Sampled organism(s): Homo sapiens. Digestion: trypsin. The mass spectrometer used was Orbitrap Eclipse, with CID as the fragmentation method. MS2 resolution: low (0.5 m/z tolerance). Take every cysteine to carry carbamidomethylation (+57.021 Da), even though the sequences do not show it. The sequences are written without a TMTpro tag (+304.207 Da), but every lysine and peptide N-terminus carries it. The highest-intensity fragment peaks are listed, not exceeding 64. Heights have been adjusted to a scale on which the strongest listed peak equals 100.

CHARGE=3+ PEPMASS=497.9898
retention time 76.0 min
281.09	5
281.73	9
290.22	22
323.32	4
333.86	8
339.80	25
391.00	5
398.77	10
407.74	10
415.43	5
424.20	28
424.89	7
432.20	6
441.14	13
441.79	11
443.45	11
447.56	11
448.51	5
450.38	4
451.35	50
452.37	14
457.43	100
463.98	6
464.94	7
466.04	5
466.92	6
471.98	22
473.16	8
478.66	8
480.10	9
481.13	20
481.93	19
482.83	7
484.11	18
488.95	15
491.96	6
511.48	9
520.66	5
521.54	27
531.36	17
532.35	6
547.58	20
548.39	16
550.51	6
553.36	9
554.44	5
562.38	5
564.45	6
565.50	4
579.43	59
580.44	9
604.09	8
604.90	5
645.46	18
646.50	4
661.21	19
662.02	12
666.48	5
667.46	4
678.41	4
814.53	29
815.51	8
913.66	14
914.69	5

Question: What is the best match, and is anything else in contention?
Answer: LIPWVQK, 90%

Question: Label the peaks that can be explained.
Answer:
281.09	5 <n/a>
281.73	9 <n/a>
290.22	22 <y2 2+>
323.32	4 <n/a>
333.86	8 <n/a>
339.80	25 <y3 2+>
391.00	5 <n/a>
398.77	10 <b4-H2O 2+>
407.74	10 <b4 2+>
415.43	5 <n/a>
424.20	28 <n/a>
424.89	7 <n/a>
432.20	6 <n/a>
441.14	13 <n/a>
441.79	11 <n/a>
443.45	11 <n/a>
447.56	11 <n/a>
448.51	5 <n/a>
450.38	4 <n/a>
451.35	50 <y1>
452.37	14 <y1 13C>
457.43	100 <b5 2+>
463.98	6 <n/a>
464.94	7 <n/a>
466.04	5 <n/a>
466.92	6 <n/a>
471.98	22 <n/a>
473.16	8 <n/a>
478.66	8 <n/a>
480.10	9 <n/a>
481.13	20 <n/a>
481.93	19 <n/a>
482.83	7 <n/a>
484.11	18 <n/a>
488.95	15 <n/a>
491.96	6 <n/a>
511.48	9 <n/a>
520.66	5 <n/a>
521.54	27 <b6 2+>
531.36	17 <b2>
532.35	6 <b2 13C>
547.58	20 <n/a>
548.39	16 <n/a>
550.51	6 <n/a>
553.36	9 <n/a>
554.44	5 <n/a>
562.38	5 <y2-NH3>
564.45	6 <n/a>
565.50	4 <n/a>
579.43	59 <y2>
580.44	9 <y2 13C>
604.09	8 <n/a>
604.90	5 <n/a>
645.46	18 <n/a>
646.50	4 <n/a>
661.21	19 <n/a>
662.02	12 <n/a>
666.48	5 <n/a>
667.46	4 <n/a>
678.41	4 <y3>
814.53	29 <b4>
815.51	8 <b4 13C>
913.66	14 <b5>
914.69	5 <b5 13C>

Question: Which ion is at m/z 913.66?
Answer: The ion at m/z 913.66 is b5, corresponding to the first 5 residues (LIPWV), charge 1+.

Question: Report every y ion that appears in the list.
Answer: y1, y2 and y3.

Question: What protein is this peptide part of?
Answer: Chymotrypsinogen B2 (CTRB2, Q6GPI1), residues 252 to 258; it is shared, with other genes numbering 2.